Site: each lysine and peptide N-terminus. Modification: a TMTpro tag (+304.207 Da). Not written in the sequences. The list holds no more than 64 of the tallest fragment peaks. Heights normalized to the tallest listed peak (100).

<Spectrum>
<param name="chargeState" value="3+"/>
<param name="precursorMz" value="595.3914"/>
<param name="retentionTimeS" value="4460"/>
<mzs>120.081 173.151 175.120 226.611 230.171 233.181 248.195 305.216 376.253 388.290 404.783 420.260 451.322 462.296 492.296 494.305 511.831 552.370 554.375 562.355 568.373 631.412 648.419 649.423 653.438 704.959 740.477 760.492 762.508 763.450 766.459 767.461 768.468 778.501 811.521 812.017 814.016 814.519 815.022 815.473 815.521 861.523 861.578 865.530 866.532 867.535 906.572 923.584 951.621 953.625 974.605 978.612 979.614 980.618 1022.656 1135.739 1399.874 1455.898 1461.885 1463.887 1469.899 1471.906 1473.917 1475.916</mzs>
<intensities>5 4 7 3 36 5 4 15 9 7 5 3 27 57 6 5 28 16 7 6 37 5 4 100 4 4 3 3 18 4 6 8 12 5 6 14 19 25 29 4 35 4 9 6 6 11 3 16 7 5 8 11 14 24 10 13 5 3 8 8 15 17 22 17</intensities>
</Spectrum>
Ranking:
#1 AKDVLPTK [0.99]
Mods: only the fixed ones; Share of listed intensity explained: 44%; Cleavages seen: 7 of 7; Organism: Mus musculus; Observed mass: 1783.152 Da
Ion assignments:
305.216: tag ion
376.253: b1
404.783: b2++
451.322: y1
462.296: b3++
511.831: b4++
552.370: y2
568.373: b5++
631.412: y3-H2O
649.423: y3
704.959: y7++
760.492: KDVL internal
762.508: y4
861.578: y5
923.584: b3
1022.656: b4
1135.739: b5

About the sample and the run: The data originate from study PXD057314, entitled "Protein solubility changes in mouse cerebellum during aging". Sample source (organism): Mus musculus. Recorded for this sample: run type: fraction series; material: cerebellum; fraction: 20. Proteins were cut into peptides with trypsin. Measured on Orbitrap Exploris 480 (HCD).